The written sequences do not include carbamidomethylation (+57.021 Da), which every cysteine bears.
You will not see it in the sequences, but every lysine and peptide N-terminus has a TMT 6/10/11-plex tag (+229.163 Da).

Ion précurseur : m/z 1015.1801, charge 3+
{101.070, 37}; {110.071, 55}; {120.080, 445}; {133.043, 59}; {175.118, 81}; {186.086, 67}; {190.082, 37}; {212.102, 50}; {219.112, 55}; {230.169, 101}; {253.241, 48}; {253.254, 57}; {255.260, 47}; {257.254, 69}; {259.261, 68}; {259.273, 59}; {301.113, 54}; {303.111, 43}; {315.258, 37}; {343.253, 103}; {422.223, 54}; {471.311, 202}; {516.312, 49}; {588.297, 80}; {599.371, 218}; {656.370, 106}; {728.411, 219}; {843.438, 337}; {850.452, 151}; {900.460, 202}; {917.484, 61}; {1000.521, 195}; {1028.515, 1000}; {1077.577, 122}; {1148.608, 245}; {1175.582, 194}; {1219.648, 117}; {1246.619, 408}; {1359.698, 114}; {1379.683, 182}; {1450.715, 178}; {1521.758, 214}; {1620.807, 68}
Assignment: LQQEDGQFALVAACAAGGIGHGM[+15.9949]LVER (fairly confident, 90%)
Chemical formula: C127[13C]4H212N37[15N]O41S2
Calculated monoisotopic mass: 3042.5218 Da
Precursor mass error: -1.1 ppm
Share of listed intensity explained: 89%
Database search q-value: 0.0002
From protein: acetyl-CoA C-acyltransferase (MGAL_10B049419, A0A8B6C1E9)
Identified fragments: 1028.515 is b(7), 120.080 is Imm-F, 1246.619 is b(9), 843.438 is b(5), 1148.608 is y(12)-64, 728.411 is b(4), 599.371 is b(3), 1521.758 is y(16)-64, 471.311 is b(2), 900.460 is b(6), 1000.521 is a(7), 1175.582 is b(8), 1379.683 is y(14)-64, 1450.715 is y(15)-64, 850.452 is y(8)-64, 1077.577 is y(11)-64, 1219.648 is y(13)-64, 1359.698 is b(10), 656.370 is y(6)-64, 343.253 is b(1), 230.169 is intact tag, 175.118 is y(1), 186.086 is internal GQ, 133.043 is Imm-C(cam), 110.071 is Imm-H, 219.112 is internal FA, 301.113 is internal DGQ, 516.312 is y(4), 303.111 is internal AAC, 315.258 is a(1), 101.070 is Imm-Q

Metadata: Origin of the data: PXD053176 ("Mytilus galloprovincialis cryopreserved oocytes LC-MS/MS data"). Organism: Mytilus galloprovincialis. The sample: material: oocytes; multiplexed conditions: seawater control, DMSO 1.5 M, ethylene glycol 1.5 M, each cryoprotectant with flash freezing or monitored slow freezing; fraction: 5. Proteolytic enzyme: trypsin. The data come from LTQ Orbitrap Elite.